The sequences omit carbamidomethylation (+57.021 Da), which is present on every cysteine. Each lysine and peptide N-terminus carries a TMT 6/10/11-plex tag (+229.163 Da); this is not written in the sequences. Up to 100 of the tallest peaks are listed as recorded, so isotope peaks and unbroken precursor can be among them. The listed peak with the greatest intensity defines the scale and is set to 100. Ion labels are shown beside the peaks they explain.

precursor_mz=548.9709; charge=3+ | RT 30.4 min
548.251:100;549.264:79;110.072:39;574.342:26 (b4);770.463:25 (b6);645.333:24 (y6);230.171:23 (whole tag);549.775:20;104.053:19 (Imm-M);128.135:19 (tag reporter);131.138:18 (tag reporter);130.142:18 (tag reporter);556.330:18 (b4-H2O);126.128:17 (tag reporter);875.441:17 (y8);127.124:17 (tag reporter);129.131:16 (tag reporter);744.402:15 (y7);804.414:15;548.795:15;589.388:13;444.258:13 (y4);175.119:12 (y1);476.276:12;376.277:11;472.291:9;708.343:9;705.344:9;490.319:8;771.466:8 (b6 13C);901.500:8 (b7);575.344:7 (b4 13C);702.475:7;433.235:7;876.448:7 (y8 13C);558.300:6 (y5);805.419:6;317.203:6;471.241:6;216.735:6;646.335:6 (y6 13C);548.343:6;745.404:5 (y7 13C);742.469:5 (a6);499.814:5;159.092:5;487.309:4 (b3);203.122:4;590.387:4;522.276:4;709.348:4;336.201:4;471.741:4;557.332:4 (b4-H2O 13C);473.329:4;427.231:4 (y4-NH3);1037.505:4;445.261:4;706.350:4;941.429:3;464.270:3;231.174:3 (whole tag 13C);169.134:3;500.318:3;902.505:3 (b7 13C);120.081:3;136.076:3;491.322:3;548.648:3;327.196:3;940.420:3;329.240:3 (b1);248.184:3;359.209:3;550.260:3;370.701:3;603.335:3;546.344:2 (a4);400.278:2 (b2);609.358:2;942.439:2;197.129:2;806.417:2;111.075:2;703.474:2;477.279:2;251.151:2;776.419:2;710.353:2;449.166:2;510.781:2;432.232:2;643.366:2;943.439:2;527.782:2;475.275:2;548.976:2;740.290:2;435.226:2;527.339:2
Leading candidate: VASSPVMVSNPATR
Reliability: confident, 99%
Modified residues: only the fixed ones | Formula: C67[13C]4H122N19[15N]O22S | Monoisotopic mass: 1643.8868 Da | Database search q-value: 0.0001 | Taxon: Rattus norvegicus | Observed mass: 1643.891 Da | Order taken from the database: P5-V6, P11-T13
Probably mixed in: SQEMVHLVNK, charge 3, m/z 548.32; its peaks: y1 376.277, b2 445.261, y2 490.319, y3 589.388, y4 702.475, b4 705.344, b5 804.414

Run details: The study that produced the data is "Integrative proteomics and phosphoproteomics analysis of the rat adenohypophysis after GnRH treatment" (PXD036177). In terms of species, the sample is from Rattus norvegicus. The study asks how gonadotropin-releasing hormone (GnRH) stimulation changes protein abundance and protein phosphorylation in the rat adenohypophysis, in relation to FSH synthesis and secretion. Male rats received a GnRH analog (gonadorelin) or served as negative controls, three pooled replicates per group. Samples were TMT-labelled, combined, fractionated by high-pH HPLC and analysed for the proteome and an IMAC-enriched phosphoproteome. Recorded for this sample: material: adenohypophysis; multiplexed conditions: negative control and GnRH (gonadorelin) treated. Digestion protease: trypsin. Instrument: Q Exactive HF; fragmentation: HCD.